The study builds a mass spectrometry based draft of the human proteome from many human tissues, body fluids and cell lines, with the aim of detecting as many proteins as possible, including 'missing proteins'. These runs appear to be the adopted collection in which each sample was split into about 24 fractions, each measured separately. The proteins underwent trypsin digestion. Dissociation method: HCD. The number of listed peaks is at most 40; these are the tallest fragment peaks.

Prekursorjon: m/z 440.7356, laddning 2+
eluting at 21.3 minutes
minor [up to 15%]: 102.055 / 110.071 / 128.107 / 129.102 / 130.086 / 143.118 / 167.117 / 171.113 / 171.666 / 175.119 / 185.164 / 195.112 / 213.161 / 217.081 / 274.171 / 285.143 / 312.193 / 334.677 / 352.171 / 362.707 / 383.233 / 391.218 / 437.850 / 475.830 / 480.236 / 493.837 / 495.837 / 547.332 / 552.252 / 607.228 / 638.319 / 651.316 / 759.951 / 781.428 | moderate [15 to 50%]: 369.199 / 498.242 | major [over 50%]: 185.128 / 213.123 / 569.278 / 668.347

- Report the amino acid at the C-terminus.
  Residue: arginine (R).

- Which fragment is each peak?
  175.119 y1; 369.199 y3; 498.242 y4; 569.278 y5; 285.143 y5++; 668.347 y6; 334.677 y6++; 781.428 y7; 391.218 y7++; 213.123 b2; 312.193 b3; 352.171 y3-NH3; 480.236 y4-H2O; 552.252 y5-NH3; 651.316 y6-NH3; 195.112 b2-H2O; 185.128 a2; 143.118 internal VA-CO; 171.113 internal VA; 185.164 internal LV-CO; 213.161 internal LV; 102.055 Imm-E; 110.071 Imm-H

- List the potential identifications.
  (ac)-GLVAEGHR, probability 99%

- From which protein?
  Vinculin (VCL, P18206), residues 521 to 528.

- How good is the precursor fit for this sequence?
  The expected m/z is 440.7354, making the error +0.4 ppm.

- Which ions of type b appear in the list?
  b2 and b3.